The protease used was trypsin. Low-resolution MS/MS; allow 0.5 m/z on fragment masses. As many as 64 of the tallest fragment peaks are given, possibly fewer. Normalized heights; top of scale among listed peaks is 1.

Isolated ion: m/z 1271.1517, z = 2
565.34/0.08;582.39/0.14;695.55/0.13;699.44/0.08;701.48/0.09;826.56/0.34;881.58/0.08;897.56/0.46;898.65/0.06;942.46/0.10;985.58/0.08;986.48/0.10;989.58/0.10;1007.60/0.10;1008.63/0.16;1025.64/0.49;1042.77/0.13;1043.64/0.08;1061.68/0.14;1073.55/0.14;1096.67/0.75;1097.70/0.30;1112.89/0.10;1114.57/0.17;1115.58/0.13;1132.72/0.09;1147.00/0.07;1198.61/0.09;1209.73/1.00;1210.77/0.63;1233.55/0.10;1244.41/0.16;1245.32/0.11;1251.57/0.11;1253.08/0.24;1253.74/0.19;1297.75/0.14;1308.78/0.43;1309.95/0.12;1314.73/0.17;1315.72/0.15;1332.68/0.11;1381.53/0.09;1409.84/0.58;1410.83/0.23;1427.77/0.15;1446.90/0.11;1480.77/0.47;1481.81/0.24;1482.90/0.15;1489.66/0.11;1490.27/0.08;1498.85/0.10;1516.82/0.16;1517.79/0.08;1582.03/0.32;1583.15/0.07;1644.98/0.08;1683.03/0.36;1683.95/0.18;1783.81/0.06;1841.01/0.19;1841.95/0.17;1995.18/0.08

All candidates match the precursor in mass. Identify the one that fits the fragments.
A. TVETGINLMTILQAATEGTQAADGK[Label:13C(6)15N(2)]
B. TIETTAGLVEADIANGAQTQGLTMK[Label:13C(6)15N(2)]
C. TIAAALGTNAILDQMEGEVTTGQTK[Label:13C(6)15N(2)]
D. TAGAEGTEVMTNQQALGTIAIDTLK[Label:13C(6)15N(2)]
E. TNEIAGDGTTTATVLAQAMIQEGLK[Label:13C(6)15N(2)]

Option E.

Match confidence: 99%
Assignments:
  565.34 y5-17
  582.39 y5
  695.55 y6
  701.48 b7
  826.56 y7
  897.56 y8
  898.65 y8 13C
  942.46 b10-18
  1008.63 y9-17
  1025.64 y9
  1042.77 y21(2+)
  1061.68 b11
  1096.67 y10
  1097.70 y10 13C
  1114.57 b12-18
  1132.72 b12
  1209.73 y11
  1210.77 y11 13C
  1233.55 b13
  1308.78 y12
  1309.95 y12 13C
  1314.73 b14-18
  1315.72 b14-18 13C
  1332.68 b14
  1409.84 y13
  1410.83 y13 13C
  1427.77 b15-18
  1480.77 y14
  1481.81 y14 13C
  1498.85 b16-18
  1516.82 b16
  1517.79 b16 13C
  1582.03 y15
  1583.15 y15 13C
  1644.98 b17
  1683.03 y16
  1683.95 y16 13C
  1841.01 y18
  1841.95 y18 13C
  1995.18 y20-18